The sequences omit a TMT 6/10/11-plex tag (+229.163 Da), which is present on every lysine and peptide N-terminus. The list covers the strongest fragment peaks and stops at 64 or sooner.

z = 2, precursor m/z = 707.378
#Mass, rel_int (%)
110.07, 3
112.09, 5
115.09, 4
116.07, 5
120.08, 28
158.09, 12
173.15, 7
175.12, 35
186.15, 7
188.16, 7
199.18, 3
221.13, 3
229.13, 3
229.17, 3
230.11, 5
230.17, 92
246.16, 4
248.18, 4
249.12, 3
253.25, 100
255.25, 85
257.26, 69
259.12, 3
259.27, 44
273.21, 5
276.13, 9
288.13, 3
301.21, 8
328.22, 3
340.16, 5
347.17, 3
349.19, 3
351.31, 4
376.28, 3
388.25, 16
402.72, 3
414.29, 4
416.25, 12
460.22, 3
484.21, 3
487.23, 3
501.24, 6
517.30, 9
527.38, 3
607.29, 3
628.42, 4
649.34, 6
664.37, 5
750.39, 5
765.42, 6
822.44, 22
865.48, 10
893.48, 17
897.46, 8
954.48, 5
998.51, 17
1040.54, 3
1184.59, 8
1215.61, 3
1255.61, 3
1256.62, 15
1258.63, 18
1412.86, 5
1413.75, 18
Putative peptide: WTFTGAFQAR
How sure: secure, 99%
Alternative assignments: none
Modified residues: only the fixed ones
Formula: C64[13C]4H97N16[15N]O16
Protein's organism: Pisum sativum
Precursor neutral mass: 1412.741 Da
Residues whose order the peaks leave open: none
Peak labels: 175.12 [y1], 246.16 [y2], 649.34 [y6], 750.39 [y7], 897.46 [y8], 998.51 [y9], 416.25 [b1], 517.30 [b2], 664.37 [b3], 765.42 [b4], 822.44 [b5], 893.48 [b6], 1040.54 [b7], 158.09 [y1-NH3], 229.13 [y2-NH3], 388.25 [a1], 865.48 [a6], 1413.75 [prec], 230.11 [internal-TGA], 276.13 [internal-GAF], 347.17 [internal-AFQ], 112.09 [Imm-R-NH3], 120.08 [Imm-F], 230.17 [intact tag]

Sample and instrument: Sample species: Lathyrus oleraceus subsp. oleraceus. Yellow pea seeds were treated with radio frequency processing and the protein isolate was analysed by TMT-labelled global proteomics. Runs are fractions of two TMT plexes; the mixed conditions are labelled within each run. Conditions of this sample: material: seed protein isolate. Digestion was done with trypsin. Mass spectrometer: Q Exactive.